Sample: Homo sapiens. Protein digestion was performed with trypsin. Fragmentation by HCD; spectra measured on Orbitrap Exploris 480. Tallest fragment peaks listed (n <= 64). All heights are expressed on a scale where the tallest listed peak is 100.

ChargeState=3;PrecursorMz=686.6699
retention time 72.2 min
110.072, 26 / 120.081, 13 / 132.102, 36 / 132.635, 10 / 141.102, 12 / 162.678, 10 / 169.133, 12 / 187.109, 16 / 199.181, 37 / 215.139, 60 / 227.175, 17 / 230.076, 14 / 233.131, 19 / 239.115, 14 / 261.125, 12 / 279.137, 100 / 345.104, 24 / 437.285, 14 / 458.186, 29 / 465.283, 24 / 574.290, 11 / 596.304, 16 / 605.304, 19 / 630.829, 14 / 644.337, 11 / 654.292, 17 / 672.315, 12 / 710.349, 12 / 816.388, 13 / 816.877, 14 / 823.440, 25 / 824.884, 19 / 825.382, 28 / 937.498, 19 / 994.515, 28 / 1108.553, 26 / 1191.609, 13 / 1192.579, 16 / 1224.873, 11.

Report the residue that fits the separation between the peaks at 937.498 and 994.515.
The gap is 57.017, which matches glycine (G), residue mass 57.021.

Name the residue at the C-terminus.
Leucine or isoleucine, written L/I.

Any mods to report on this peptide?
Yes - oxidation on M17.

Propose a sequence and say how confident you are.
IITHPNFNGNTLDNDIM(+15.99)L (99%)

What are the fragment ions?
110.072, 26 [imm. H] / 120.081, 13 [imm. F] / 132.102, 36 [y1] / 132.635, 10 [?] / 141.102, 12 [?] / 162.678, 10 [?] / 169.133, 12 [?] / 187.109, 16 [?] / 199.181, 37 [a2] / 215.139, 60 [y2-CH4SO] / 227.175, 17 [b2] / 230.076, 14 [internal-DN] / 233.131, 19 [?] / 239.115, 14 [internal-TH] / 261.125, 12 [y2-H2O] / 279.137, 100 [y2] / 345.104, 24 [internal-DND] / 437.285, 14 [a4] / 458.186, 29 [internal-LDND] / 465.283, 24 [b4] / 574.290, 11 [?] / 596.304, 16 [b11-H2O++] / 605.304, 19 [b11++] / 630.829, 14 [?] / 644.337, 11 [?] / 654.292, 17 [?] / 672.315, 12 [?] / 710.349, 12 [b13-H2O++] / 816.388, 13 [?] / 816.877, 14 [?] / 823.440, 25 [b7] / 824.884, 19 [b15-H2O++] / 825.382, 28 [b15-NH3++] / 937.498, 19 [b8] / 994.515, 28 [b9] / 1108.553, 26 [b10] / 1191.609, 13 [?] / 1192.579, 16 [b11-NH3] / 1224.873, 11 [?].

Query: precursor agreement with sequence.
Using the theoretical m/z of 686.6702, one obtains an error of -0.4 ppm.

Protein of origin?
Trypsin (P00761, Sus scrofa), residues 78 to 95.

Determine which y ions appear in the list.
y1 and y2.